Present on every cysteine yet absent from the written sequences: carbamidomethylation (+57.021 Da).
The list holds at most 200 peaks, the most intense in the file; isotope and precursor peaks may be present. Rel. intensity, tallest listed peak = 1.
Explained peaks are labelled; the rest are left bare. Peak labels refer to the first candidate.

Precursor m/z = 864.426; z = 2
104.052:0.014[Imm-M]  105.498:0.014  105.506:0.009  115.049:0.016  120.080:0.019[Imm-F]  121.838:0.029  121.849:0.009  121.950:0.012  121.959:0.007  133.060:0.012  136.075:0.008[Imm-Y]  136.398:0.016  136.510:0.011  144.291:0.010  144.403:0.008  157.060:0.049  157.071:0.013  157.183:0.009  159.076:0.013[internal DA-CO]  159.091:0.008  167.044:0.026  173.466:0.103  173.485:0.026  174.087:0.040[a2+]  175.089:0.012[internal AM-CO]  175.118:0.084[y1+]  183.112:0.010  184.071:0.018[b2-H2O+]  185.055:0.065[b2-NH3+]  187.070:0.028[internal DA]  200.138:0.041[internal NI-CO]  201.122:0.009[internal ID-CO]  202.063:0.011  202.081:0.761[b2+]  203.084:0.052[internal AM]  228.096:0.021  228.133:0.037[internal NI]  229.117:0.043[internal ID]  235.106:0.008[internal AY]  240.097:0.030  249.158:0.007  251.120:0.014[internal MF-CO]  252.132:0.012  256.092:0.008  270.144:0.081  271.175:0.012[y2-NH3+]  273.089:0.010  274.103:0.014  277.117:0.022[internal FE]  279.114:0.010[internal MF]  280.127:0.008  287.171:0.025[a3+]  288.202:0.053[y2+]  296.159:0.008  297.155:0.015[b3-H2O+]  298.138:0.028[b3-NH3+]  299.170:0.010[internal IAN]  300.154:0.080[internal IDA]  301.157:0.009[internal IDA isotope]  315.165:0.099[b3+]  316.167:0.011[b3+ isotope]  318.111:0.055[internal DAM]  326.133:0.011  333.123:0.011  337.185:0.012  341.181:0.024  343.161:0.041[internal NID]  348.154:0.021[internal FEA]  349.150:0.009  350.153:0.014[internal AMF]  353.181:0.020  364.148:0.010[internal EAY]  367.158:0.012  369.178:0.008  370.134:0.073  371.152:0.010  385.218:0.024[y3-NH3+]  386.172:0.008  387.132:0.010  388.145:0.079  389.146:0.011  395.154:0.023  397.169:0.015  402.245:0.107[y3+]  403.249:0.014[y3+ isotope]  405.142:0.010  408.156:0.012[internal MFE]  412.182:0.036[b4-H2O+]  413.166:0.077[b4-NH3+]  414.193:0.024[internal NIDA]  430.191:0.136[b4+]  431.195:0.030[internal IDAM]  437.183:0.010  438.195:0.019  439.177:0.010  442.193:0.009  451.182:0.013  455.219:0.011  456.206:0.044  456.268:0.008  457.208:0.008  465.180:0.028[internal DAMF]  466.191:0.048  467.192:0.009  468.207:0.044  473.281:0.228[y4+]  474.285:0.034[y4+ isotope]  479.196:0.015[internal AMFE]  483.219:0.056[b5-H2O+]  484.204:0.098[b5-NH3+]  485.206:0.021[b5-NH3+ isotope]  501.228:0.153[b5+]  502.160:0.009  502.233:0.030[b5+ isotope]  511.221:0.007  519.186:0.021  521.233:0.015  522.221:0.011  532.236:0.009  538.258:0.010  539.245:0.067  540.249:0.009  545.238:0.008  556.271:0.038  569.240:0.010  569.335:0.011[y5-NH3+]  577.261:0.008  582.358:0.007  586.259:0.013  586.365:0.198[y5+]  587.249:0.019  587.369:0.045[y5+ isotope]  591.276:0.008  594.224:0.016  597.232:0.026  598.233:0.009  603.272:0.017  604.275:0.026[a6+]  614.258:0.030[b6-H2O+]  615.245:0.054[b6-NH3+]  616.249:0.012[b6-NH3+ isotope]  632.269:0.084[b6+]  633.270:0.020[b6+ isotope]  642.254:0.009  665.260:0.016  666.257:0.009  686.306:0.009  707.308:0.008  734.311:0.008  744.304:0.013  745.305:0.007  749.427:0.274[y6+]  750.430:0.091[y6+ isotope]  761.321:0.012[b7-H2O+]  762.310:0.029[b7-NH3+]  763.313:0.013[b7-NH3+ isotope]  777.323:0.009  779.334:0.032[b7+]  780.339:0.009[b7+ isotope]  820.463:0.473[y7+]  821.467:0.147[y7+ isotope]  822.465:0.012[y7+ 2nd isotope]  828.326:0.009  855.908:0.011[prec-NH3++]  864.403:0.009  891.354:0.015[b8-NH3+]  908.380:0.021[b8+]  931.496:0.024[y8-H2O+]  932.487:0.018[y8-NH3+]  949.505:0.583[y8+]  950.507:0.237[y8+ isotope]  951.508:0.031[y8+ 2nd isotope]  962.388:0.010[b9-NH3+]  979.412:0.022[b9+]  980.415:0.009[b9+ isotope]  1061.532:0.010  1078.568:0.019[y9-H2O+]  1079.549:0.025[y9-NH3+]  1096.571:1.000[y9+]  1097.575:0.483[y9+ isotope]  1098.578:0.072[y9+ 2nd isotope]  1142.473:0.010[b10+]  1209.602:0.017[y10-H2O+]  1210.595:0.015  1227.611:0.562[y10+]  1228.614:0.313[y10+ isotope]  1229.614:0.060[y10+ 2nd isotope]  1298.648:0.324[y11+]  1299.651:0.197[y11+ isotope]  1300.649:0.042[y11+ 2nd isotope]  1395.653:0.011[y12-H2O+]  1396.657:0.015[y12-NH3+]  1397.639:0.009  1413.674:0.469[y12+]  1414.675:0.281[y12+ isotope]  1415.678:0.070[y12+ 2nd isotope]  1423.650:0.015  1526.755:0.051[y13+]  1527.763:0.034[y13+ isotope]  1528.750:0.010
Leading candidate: SNIDAMFEAYIANLR 99%
Chemical formula: C76H118N20O24S; Monoisotopic mass: 1726.8349 Da; Intensity explained: 85%; Bonds covered: 13 of 14; Order not fixed by the main ion series: S1-N2

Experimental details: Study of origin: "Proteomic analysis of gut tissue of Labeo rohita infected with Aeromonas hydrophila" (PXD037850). The origin of the sample is Labeo rohita. The peptides come from proteins digested with trypsin. Spectra from Orbitrap Fusion, fragmentation method HCD.